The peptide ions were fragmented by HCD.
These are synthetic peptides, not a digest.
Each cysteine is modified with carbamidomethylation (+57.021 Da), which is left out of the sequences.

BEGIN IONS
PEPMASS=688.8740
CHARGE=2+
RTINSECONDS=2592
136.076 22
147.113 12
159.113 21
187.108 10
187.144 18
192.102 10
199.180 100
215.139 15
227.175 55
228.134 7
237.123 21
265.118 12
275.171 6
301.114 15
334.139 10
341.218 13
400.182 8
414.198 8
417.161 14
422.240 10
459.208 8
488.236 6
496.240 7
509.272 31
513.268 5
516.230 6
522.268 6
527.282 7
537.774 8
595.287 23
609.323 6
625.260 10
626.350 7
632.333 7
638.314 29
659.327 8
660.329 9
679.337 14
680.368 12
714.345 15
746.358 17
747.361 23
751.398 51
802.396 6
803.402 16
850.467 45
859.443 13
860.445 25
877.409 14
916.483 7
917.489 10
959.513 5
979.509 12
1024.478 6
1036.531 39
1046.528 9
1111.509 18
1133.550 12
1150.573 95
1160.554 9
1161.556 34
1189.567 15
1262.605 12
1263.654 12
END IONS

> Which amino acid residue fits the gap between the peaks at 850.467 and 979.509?
With a residue mass of 129.043, glutamate (E) matches the gap of 129.042.

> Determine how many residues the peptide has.
A total of 12 residues.

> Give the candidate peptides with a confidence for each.
ILNGEVLESFQK
Confidence: 0.99
Other possibilities: none close

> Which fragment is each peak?
147.113,y_1
199.180,a_2
227.175,b_2
228.134,internal LN
275.171,y_2
301.114,internal NGE
341.218,b_3
400.182,internal NGEV
414.198,internal LNGE
422.240,y_3
509.272,y_4
527.282,b_5
609.323,b_6-NH3
626.350,b_6
632.333,y_11²⁺
638.314,y_5
680.368,precursor-NH3²⁺
751.398,y_6
850.467,y_7
979.509,y_8
1036.531,y_9
1133.550,y_10-NH3
1150.573,y_10
1263.654,y_11

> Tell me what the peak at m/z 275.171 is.
The identity of the m/z 275.171 peak is y_2: the last 2 residues (QK), charge 1+.

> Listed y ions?
y1, y2, y3, y4, y5, y6, y7, y8, y9, y10 and y11.